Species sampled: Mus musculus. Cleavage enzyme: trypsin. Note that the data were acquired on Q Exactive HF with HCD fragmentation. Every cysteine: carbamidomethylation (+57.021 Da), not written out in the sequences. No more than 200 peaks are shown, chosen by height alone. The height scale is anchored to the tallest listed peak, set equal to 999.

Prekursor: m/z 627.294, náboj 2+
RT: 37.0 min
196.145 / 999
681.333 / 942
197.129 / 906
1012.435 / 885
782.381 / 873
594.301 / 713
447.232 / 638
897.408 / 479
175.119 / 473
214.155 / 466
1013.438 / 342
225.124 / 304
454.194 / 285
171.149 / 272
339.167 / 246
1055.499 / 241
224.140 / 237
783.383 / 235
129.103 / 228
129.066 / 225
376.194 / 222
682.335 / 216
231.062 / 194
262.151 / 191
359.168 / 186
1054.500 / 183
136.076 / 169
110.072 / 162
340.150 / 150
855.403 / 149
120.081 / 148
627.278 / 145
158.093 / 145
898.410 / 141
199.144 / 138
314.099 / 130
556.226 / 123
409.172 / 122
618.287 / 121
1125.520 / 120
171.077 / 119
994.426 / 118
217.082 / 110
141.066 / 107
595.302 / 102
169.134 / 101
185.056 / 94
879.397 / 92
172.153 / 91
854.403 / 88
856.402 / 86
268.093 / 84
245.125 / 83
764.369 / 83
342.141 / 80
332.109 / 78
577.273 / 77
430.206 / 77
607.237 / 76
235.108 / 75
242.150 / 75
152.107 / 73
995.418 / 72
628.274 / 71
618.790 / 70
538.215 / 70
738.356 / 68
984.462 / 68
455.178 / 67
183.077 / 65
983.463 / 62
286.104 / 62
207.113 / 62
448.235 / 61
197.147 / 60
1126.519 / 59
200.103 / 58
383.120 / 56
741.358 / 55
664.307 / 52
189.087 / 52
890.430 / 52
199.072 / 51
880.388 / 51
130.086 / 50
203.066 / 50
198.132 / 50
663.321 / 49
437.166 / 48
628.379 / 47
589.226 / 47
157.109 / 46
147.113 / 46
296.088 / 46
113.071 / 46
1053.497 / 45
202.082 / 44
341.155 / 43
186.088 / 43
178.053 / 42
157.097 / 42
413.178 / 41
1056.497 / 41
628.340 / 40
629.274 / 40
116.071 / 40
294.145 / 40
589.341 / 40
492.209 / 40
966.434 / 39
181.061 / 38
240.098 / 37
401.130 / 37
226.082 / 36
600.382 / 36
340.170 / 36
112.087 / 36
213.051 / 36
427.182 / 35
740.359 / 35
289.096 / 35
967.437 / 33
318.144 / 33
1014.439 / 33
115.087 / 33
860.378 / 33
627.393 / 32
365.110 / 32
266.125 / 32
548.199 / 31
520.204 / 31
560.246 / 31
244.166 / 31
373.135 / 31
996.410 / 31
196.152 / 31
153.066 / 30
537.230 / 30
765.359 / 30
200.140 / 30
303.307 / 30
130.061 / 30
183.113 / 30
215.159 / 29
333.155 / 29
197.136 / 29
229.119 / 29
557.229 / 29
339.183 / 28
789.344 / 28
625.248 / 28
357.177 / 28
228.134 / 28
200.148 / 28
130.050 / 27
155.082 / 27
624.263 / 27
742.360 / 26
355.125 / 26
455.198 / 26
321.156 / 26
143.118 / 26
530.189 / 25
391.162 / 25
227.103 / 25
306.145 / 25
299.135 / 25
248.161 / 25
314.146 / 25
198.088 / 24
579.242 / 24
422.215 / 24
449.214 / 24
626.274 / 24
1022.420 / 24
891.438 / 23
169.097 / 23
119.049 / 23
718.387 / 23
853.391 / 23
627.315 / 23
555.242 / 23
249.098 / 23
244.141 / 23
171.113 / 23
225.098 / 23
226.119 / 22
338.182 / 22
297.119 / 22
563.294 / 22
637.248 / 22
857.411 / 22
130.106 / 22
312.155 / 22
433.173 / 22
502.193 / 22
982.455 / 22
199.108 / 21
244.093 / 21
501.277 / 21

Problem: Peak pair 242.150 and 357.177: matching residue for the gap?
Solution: The difference is 115.027, which corresponds to aspartate (D), residue mass 115.027.

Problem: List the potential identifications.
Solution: QLDDTSFANSR, 0.99

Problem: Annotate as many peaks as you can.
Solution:
y1	175.119
y2	262.151
y3	376.194
y4	447.232
y5	594.301
y6	681.333
y7	782.381
y8	897.408
y9	1012.435
y10	1125.520
b2	242.150
b3	357.177
y1-H2O	157.109
y1-NH3	158.093
y2-H2O	244.141
y2-NH3	245.125
y3-NH3	359.168
y4-NH3	430.206
y5-NH3	577.273
y6-H2O	663.321
y6-NH3	664.307
y7-H2O	764.369
y7-NH3	765.359
y8-H2O	879.397
y8-NH3	880.388
y9-H2O	994.426
b2-H2O	224.140
b2-NH3	225.124
b3-H2O	339.167
b3-NH3	340.150
b4-H2O	454.194
b4-NH3	455.178
b5-H2O	555.242
b5-NH3	556.226
b7-H2O	789.344
b8-H2O	860.378
a2	214.155
prec-H2O++	618.287
internal TS-H2O	171.077
internal AN	186.088
internal TS	189.087
internal DT-H2O	199.072
internal NS	202.082
internal DD-CO	203.066
internal SF-CO	207.113
internal DT	217.082
internal LD	229.119
internal DD	231.062
internal SF	235.108
internal SFA	306.145
internal DDT-H2O	314.099
internal DDT	332.109
internal FAN	333.155
immonium R-NH3	112.087
immonium F	120.081
a2 isotope	215.159
b3-H2O isotope	340.170
b3-NH3 isotope	341.155
y4 isotope	448.235
b4-H2O isotope	455.198
b5-NH3 isotope	557.229
y5 isotope	595.302
prec-H2O++ isotope	618.790
y6 isotope	682.335
y7 isotope	783.383
y8 isotope	898.410
y9 isotope	1013.438
y9 2nd isotope	1014.439
y10 isotope	1126.519